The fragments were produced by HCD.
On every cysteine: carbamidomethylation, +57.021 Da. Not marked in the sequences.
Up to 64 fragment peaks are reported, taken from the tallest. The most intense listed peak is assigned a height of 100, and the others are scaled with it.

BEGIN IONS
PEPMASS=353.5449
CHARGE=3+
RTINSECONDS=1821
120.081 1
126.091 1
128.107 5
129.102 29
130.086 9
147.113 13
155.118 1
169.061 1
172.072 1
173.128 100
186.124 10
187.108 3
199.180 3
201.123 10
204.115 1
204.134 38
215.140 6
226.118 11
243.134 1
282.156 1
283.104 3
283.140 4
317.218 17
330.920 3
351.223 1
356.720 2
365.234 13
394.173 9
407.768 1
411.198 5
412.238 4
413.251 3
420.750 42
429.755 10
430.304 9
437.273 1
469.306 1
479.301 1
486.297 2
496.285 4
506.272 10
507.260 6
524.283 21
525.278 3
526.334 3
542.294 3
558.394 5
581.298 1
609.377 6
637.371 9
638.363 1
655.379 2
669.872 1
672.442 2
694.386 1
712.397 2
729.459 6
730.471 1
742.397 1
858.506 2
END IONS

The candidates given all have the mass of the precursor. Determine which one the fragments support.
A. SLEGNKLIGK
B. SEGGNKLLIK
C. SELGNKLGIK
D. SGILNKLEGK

SLEGNKLIGK, labeled A.

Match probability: 99%
Identified fragments: y1-H2O (129.102); y1-NH3 (130.086); y1 (147.113); internal-GN (172.072); a2 (173.128); y2-H2O (186.124); y2-NH3 (187.108); b2 (201.123); y2 (204.134); internal-LE-CO (215.140); internal-LE (243.134); y3 (317.218); y7-NH3++ (356.720); y7++ (365.234); internal-GNKL (413.251); y8-H2O++ (420.750); y8++ (429.755); y4 (430.304); y9++ (486.297); y5 (558.394); y6 (672.442); y7 (729.459); y8 (858.506)